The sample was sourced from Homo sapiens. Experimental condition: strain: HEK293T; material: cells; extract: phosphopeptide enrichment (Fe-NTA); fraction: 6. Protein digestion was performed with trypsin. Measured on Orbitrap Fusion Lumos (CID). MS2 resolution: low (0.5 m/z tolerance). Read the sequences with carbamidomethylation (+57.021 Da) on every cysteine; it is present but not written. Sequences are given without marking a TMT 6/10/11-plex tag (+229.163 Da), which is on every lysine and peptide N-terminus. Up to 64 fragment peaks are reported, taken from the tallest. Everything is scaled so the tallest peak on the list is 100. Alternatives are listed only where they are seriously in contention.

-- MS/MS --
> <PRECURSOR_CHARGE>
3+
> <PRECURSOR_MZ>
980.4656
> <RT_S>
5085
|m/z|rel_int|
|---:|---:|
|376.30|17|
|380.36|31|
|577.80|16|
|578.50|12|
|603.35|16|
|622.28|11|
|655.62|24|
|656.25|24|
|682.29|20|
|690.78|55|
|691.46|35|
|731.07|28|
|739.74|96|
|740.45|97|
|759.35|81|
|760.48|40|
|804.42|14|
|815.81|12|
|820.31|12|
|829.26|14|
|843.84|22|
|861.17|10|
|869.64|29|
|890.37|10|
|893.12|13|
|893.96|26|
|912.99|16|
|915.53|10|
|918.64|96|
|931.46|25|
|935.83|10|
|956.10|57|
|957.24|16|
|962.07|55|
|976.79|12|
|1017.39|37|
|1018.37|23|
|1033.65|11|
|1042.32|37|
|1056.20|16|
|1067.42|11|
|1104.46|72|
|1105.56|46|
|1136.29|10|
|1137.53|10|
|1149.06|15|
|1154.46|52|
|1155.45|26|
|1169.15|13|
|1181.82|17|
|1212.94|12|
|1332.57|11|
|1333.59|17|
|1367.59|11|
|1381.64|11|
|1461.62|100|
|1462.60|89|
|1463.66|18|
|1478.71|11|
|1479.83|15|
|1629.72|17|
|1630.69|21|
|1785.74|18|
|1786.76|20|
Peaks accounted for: 376.30: y(1) +K, 759.35: y(5), 380.36: y(5)²⁺, 890.37: y(6) +M, 1154.46: y(8) +S(ph)P, 577.80: y(8)²⁺, 1381.64: y(11) +AGV, 691.46: y(11)²⁺, 1478.71: y(12) +P, 739.74: y(12)²⁺, 804.42: y(13)²⁺ +E, 918.64: y(15)²⁺ +PM, 962.07: y(16)²⁺ +S, 1056.20: y(18)²⁺ +GM, 1169.15: y(20)²⁺ +PE, 603.35: b(3) +MLE, 829.26: b(5) +PE, 1017.39: b(7) +GM, 1104.46: b(8) +S, 1332.57: b(10) +PM, 1461.62: b(11) +E, 1629.72: b(13) +PA, 815.81: b(13)²⁺, 843.84: b(14)²⁺ +G, 1785.74: b(15) +V, 1137.53: y(8)-NH3, 578.50: y(9)-H3PO4²⁺, 912.99: y(16)-H3PO4²⁺, 1042.32: b(18)-H3PO4²⁺, 682.29: b(4)-H2O or y(11)-H2O²⁺, 869.64: y(15)-H3PO4²⁺ or y(14)²⁺, 976.79: b(16)²⁺ or b(17)-H3PO4²⁺, 760.48: y(5)+i, 1018.37: b(7)+i, 1105.56: b(8)+i, 1155.45: y(8)+i, 1462.60: b(11)+i, 1630.69: b(13)+i, 1786.76: b(15)+i
Suggested sequence: MLEPEGMSPMEPAGVS(ph)PMPGTQK (98%)
Error: -0.2 ppm
Explained intensity: 70%
Cleavages seen: 13 of 22
Protein: Condensin-2 complex subunit H2 (NCAPH2, Q6IBW4)
Peptide ends: one end was not made by the enzyme